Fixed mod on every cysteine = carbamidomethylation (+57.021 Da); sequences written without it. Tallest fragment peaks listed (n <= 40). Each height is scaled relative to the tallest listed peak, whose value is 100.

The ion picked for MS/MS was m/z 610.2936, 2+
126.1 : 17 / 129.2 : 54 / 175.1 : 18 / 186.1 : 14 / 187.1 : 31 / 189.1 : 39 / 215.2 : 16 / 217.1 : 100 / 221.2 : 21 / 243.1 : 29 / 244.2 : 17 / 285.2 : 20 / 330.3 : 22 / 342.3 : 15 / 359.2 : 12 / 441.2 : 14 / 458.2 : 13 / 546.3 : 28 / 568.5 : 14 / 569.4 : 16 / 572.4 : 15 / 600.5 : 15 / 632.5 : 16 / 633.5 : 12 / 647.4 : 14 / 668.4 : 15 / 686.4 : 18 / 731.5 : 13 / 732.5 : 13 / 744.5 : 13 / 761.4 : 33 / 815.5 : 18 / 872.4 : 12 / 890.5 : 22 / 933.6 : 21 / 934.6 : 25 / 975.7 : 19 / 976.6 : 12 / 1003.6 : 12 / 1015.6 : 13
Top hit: SEIENTGGKVEG - 99%
Chemical formula: C49H82N14O22
Calculated monoisotopic mass: 1218.5728 Da
Mass error: -0.1 ppm
Bonds covered: 6 of 11
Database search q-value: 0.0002
Source protein: Large ribosomal subunit protein uL15 (rplO, P57572)
Precursor neutral mass: 1218.573 Da
Peak labels:
mz,ion
187.1,y2-H2O
189.1,a2
217.1,b2
330.3,b3
441.2,b4-H2O
546.3,y6
647.4,y7
761.4,y8
872.4,y9-H2O
890.5,y9
1003.6,y10
1015.6,b10

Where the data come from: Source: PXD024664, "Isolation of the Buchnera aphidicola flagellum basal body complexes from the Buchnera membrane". Sample: Buchnera aphidicola str. APS (Acyrthosiphon pisum). Tests a procedure to isolate flagellum basal body complexes from the membrane of the aphid endosymbiont Buchnera aphidicola. Samples were taken at five successive purification steps (lysate, pH 10, first spin, third spin, final pellet) and analysed by proteomics to follow the enrichment of flagellum-related proteins. Sample conditions: strain: APS (symbiont of Acyrthosiphon pisum); material: Buchnera cells isolated from pea aphids; host: Acyrthosiphon pisum line LSR1, 4th instar. Proteins were cut into peptides with trypsin. Instrument | Orbitrap Fusion. Fragment masses are of low resolution, good to about 0.5 m/z.